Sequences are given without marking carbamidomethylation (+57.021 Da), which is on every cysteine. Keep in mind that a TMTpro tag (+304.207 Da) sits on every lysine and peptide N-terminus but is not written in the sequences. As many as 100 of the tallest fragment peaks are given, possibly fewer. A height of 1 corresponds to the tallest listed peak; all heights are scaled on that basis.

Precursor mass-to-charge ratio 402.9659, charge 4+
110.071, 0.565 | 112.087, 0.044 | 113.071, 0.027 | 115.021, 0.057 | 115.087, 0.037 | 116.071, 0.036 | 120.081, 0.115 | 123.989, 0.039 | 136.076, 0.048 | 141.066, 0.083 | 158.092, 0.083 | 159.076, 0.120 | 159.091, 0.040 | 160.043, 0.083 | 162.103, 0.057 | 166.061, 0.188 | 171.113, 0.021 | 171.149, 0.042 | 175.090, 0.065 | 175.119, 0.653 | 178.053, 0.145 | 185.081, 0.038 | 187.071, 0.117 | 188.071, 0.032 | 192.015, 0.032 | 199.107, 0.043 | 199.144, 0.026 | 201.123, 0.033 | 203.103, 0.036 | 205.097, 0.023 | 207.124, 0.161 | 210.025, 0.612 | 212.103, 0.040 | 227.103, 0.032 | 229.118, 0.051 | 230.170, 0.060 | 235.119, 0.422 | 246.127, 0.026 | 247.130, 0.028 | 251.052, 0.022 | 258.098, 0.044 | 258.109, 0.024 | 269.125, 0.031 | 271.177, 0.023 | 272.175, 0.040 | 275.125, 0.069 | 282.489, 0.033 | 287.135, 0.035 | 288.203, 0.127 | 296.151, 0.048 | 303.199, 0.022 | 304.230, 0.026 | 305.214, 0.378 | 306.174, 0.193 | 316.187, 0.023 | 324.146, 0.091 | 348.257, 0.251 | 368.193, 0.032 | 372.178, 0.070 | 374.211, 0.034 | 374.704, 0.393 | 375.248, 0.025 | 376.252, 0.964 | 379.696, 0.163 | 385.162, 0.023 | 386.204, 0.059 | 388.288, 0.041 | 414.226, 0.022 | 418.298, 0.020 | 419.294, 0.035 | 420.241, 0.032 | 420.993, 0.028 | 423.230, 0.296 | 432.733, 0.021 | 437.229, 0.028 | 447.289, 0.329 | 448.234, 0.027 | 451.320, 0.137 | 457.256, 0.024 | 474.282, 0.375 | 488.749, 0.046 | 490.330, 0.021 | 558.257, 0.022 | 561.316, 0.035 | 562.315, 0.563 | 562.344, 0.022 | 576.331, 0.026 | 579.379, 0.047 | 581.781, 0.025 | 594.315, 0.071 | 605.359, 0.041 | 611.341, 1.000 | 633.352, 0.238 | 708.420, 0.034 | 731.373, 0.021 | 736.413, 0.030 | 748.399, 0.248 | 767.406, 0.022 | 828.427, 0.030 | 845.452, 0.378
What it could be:
1. AADAMPHHWIR	confident, 99%
PTMs: only the fixed ones; Mass error: +1.8 ppm; Intensity explained: 73%; Bonds covered: 10 of 10; Neutral mass: 1607.834 Da
Marked peaks:
ion	m/z
y1	175.119
y2	288.203
y3	474.282
y4	611.341
y4++	306.174
y5	748.399
y5++	374.704
y6	845.452
y6++	423.230
y6+++	282.489
y7++	488.749
y9++	581.781
b1	376.252
b2	447.289
b3	562.315
b4	633.352
y1-NH3	158.092
y2-NH3	271.177
y3-NH3	457.256
y4-NH3	594.315
y5-NH3	731.373
y6-NH3	828.427
a1	348.257
a2	419.294
a4	605.359
int AD-CO	159.076
int AD	187.071
int PH-CO	207.124
int PH	235.119
int HH-CO	247.130
int ADA	258.109
int HH	275.125
int HW-CO	296.151
int HW	324.146
int PHH	372.178
int HWI	437.229
int PHHW	558.257
imm H	110.071
imm R-NH3	112.087
imm W	159.091
intact tag	305.214

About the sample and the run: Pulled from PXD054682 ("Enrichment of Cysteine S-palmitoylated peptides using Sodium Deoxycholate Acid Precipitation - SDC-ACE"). Species in the dataset: Acyrthosiphon pisum and Mus musculus. Conditions of this sample: material: tissue membrane protein fraction (pooled TMT mix of six tissues); tmt channels: kidney, heart, brain, liver, brown adipose tissue, white adipose tissue (2 replicates each), tissue mixture; extract: SDC-ACE enriched de-palmitoylated peptides; method: TMTpro labelling, high pH RP fractionation, Orbitrap Exploris 480, HCD; fraction: high pH fraction 05. Enzyme: trypsin. Frag. method: HCD.